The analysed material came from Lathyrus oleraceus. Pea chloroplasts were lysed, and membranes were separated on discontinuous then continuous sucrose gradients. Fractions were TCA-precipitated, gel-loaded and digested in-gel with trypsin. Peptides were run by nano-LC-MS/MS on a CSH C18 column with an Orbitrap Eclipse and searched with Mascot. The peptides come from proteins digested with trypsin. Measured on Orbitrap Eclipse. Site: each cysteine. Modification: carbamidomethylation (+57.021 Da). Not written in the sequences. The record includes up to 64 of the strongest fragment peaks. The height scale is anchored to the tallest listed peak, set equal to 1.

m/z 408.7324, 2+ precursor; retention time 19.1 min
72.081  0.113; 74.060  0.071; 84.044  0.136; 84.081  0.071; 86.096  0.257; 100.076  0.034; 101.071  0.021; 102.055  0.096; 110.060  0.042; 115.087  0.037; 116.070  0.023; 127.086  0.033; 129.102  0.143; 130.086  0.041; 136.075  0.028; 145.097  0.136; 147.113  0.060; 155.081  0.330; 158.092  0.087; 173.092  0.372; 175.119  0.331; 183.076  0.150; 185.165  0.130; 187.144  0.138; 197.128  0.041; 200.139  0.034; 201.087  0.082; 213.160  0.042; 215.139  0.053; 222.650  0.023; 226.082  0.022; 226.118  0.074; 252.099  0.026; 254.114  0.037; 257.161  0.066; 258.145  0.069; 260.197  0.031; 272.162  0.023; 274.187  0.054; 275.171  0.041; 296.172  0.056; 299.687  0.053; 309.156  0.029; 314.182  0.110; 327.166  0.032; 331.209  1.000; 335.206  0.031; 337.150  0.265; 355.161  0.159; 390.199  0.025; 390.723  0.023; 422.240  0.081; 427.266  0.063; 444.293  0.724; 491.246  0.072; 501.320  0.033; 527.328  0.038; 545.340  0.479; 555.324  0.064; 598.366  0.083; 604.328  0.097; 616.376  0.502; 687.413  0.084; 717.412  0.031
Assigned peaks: 175.119 -> y1 +R; 274.187 -> y2 +V; 331.209 -> y3 +G; 444.293 -> y4 +L; 222.650 -> y4(2+); 545.340 -> y5 +T; 616.376 -> y6 +A; 687.413 -> y7 +A; 201.087 -> b2 +EA; 158.092 -> y1-17; 257.161 -> y2-17; 314.182 -> y3-17; 427.266 -> y4-17; 527.328 -> y5-18; 598.366 -> y6-18; 299.687 -> y6-18(2+); 335.206 -> y7-18(2+); 183.076 -> b2-18; 254.114 -> b3-18; 355.161 -> b4-18; 102.055 -> a1; 173.092 -> a2; 187.144 -> internal TL-28; 197.128 -> internal TL-18; 215.139 -> internal TL; 272.162 -> internal TLG; 72.081 -> V immonium; 74.060 -> T immonium; 84.044 -> E-18 immonium; 86.096 -> L/I immonium
Shortlist: {"EAATLGVR": 0.99}
PTMs: none
Calculated monoisotopic mass: 815.4501 Da
Error: +0.2 ppm
Matched intensity: 71%
Protein match: glucose-6-phosphate 1-epimerase (KIW84_024598, A0A9D4YKK9)
Organism: Pisum sativum
Apparently also in the isolation window: VLITDQK, 2+, precursor 408.74. Ions: 147.113 -> y1; 213.160 -> b2; 275.171 -> y2; 390.199 -> y3; 491.246 -> y4; 604.328 -> y5; 717.412 -> y6